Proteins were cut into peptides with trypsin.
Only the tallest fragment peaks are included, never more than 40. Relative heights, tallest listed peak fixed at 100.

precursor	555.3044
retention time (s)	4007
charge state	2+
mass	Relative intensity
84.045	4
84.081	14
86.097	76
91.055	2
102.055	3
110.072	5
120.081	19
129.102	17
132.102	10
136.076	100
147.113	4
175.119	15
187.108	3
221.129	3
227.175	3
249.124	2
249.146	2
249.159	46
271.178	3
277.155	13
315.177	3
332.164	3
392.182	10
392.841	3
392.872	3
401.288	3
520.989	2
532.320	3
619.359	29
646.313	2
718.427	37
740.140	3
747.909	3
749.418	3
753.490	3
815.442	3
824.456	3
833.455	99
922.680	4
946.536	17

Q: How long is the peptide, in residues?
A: Its length is 9 residues.

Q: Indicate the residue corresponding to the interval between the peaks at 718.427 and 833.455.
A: The gap is 115.028, which matches aspartate (D), residue mass 115.027.

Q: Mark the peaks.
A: 86.097: imm L/I, 136.076: imm Y, 175.119: y1, 187.108: int(VS), 227.175: int(LL), 249.159: a2, 271.178: y2-NH3, 277.155: b2, 332.164: int(SML), 392.182: b3, 401.288: y3, 619.359: y5, 718.427: y6, 815.442: y7-H2O, 833.455: y7, 946.536: y8

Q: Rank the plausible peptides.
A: YLDVSMLLR
Assignment confidence: almost certain

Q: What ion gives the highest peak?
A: mz=136.076; ion=imm Y; description=the immonium ion of tyrosine

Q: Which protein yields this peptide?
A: Mitochondrial import inner membrane translocase subunit (A0A5K4F8L2), residues 73 to 81.

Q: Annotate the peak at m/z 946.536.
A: Identity of m/z 946.536: y8 - the last 8 residues (LDVSMLLR), charge 1+.